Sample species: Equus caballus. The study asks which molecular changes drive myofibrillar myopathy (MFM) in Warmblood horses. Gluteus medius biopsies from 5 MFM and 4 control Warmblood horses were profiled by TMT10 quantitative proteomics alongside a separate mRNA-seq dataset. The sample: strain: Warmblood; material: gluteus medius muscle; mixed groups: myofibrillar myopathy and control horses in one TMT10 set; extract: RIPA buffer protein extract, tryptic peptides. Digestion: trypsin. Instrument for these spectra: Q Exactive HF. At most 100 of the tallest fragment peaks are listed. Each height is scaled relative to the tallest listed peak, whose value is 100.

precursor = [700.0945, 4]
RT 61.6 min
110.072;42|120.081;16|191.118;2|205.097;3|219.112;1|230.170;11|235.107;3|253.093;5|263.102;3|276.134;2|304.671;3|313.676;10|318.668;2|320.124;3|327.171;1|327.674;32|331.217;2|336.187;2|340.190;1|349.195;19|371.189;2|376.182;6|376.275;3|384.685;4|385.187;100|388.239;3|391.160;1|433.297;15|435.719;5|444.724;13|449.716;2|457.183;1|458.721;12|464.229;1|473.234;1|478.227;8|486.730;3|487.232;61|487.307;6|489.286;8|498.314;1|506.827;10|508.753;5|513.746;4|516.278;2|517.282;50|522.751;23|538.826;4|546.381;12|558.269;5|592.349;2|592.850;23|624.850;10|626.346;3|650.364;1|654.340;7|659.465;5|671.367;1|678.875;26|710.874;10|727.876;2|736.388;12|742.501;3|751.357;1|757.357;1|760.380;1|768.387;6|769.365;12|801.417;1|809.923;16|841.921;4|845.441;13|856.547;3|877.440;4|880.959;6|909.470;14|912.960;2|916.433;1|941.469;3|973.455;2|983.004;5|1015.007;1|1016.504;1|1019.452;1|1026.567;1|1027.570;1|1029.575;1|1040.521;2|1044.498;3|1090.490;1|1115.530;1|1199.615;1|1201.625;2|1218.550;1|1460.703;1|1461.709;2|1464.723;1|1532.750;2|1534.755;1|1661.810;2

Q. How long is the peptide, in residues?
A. Residues: 22.

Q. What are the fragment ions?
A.
- 376.275: y1
- 433.297: y2
- 546.381: y3
- 659.465: y4
- 538.826: y7 2+
- 624.850: y9 2+
- 710.874: y11 2+
- 768.387: y12 2+
- 841.921: y13 2+
- 877.440: y14 2+
- 912.960: y15 2+
- 941.469: y16 2+
- 1015.007: y17 2+
- 331.217: b1
- 388.239: b2
- 517.282: b3
- 654.340: b4
- 327.674: b4 2+
- 769.365: b5
- 385.187: b5 2+
- 916.433: b6
- 458.721: b6 2+
- 973.455: b7
- 487.232: b7 2+
- 1044.498: b8
- 522.751: b8 2+
- 1115.530: b9
- 558.269: b9 2+
- 742.501: y5-CH4SO
- 856.547: y6-CH4SO
- 506.827: y7-CH4SO 2+
- 592.850: y9-CH4SO 2+
- 678.875: y11-CH4SO 2+
- 736.388: y12-CH4SO 2+
- 809.923: y13-CH4SO 2+
- 845.441: y14-CH4SO 2+
- 880.959: y15-CH4SO 2+
- 909.470: y16-CH4SO 2+
- 983.004: y17-CH4SO 2+
- 318.668: b4-H2O 2+
- 751.357: b5-H2O
- 376.182: b5-H2O 2+
- 449.716: b6-H2O 2+
- 478.227: b7-H2O 2+
- 513.746: b8-H2O 2+
- 489.286: a3
- 626.346: a4
- 1016.504: a8
- 191.118: internal AF-CO
- 205.097: internal FG
- 219.112: internal AF
- 235.107: internal DF-CO
- 253.093: internal HD
- 263.102: internal DF
- 276.134: internal FGA
- 320.124: internal DFG
- 391.160: internal DFGA
- 457.183: internal HDFG
- 110.072: immonium H
- 120.081: immonium F
- 230.170: tag ion

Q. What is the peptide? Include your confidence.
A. [TMT6plex]-TGEHDFGAAFDGDGDRNM[Oxidation]ILGK[TMT6plex]
Estimated probability: 0.99
Competing matches: nothing close

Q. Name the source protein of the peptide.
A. Phosphoglucomutase-1 (PGM1, F6X8Q2), residues 278 to 299.

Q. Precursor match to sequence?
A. Error in ppm: -1.9 (calculated m/z 700.0958).

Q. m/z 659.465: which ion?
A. The ion y4 accounts for m/z 659.465: the last 4 residues (ILGK), charge 1+.

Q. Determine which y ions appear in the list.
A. y1, y2, y3, y4, y7, y9, y11, y12, y13, y14, y15, y16 and y17.